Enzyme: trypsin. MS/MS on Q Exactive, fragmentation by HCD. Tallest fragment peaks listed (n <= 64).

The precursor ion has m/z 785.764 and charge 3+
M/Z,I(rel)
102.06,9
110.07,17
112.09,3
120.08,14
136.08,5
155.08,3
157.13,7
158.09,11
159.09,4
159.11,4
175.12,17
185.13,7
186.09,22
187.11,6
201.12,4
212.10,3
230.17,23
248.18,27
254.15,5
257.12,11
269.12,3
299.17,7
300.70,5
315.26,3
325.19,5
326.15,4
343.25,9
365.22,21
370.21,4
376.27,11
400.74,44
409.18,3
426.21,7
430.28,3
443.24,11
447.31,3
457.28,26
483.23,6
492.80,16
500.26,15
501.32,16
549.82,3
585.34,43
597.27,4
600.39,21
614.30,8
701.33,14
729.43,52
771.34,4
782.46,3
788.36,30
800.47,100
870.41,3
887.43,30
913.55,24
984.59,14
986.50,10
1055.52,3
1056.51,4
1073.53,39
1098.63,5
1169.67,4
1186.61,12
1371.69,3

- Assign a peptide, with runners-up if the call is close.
  (tmt)-LSAVEAIANAISVVSSNGPGNR - confident

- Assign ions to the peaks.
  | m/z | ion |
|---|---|
| 800.47 | b6+ |
| 729.43 | b5+ |
| 1073.53 | y11+ |
| 887.43 | y9+ |
| 788.36 | y8+ |
| 913.55 | b7+ |
| 230.17 | cleaved tag |
| 186.09 | internal AN |
| 600.39 | b4+ |
| 175.12 | y1+ |
| 501.32 | b3+ |
| 500.26 | y5+ |
| 984.59 | b8+ |
| 701.33 | y7+ |
| 1186.61 | y12+ |
| 443.24 | y4+ |
| 257.12 | internal ANA |
| 158.09 | y1-NH3+ |
| 986.50 | y10+ |
| 102.06 | imm. E |
| 343.25 | b1+ |
| 614.30 | y6+ |
| 185.13 | internal AI |
| 426.21 | y4-NH3+ |
| 157.13 | internal AI-CO |
| 299.17 | internal IAN |
| 483.23 | y5-NH3+ |
| 187.11 | internal SV |
| 1098.63 | b9+ |
| 597.27 | y6-NH3+ |
| 201.12 | internal IS |
| 159.11 | internal SV-CO |
| 1056.51 | y11-NH3+ |
| 771.34 | y8-NH3+ |
| 1169.67 | b10+ |
| 326.15 | internal NGPG |
| 370.21 | internal AIAN |
| 870.41 | y9-NH3+ |
| 315.26 | a1+ |
| 269.12 | internal NGP |
| 430.28 | b2+ |
| 1055.52 | y11-H2O+ |
| 1371.69 | y14+ |
| 112.09 | imm. R-NH3 |
| 782.46 | b6-H2O+ |
| 212.10 | internal GPG |
| 155.08 | internal GP |